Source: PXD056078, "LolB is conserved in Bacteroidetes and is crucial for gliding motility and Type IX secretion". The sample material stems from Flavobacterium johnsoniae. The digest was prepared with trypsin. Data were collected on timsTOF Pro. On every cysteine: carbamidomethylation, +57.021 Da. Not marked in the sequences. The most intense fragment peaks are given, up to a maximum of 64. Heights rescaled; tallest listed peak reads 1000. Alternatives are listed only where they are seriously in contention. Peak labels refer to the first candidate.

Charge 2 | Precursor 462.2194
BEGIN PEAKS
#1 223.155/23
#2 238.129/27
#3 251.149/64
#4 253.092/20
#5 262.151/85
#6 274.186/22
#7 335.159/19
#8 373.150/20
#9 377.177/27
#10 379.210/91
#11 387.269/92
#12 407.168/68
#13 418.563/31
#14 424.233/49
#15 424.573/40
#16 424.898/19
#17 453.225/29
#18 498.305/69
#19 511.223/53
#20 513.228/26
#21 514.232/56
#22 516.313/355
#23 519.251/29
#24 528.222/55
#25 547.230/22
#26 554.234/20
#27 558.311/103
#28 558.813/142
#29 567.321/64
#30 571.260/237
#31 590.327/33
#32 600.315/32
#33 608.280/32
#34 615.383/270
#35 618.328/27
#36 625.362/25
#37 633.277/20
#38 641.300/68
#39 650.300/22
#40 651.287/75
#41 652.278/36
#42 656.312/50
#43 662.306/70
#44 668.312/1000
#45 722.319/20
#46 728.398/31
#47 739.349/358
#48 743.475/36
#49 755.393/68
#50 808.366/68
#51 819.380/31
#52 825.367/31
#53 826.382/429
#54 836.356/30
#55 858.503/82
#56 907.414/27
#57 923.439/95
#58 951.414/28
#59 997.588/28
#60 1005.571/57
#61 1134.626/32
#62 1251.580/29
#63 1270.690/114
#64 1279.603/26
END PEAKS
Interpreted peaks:
| m/z | ion |
|---|---|
| 262.151 | y2 |
| 377.177 | y3 |
| 514.232 | y4 |
| 571.260 | y5 |
| 668.312 | y6 |
| 739.349 | y7 |
| 826.382 | y8 |
| 554.234 | y5-NH3 |
| 650.300 | y6-H2O |
| 651.287 | y6-NH3 |
| 722.319 | y7-NH3 |
| 808.366 | y8-H2O |
| 923.439 | precursor |
| 253.092 | int. HD |
| 407.168 | int. PGHD |
Proposed sequence: PSAPGHDSR
Certainty: 99%
PTMs: none
Mass error: -1.6 ppm
Bonds covered: 7 of 8
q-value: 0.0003
From protein: Cell envelope biogenesis protein OmpA (BKM63_04650, A0A1J7CPQ2)
Precursor neutral mass: 922.424 Da
Order not fixed by the main ion series: S8-R9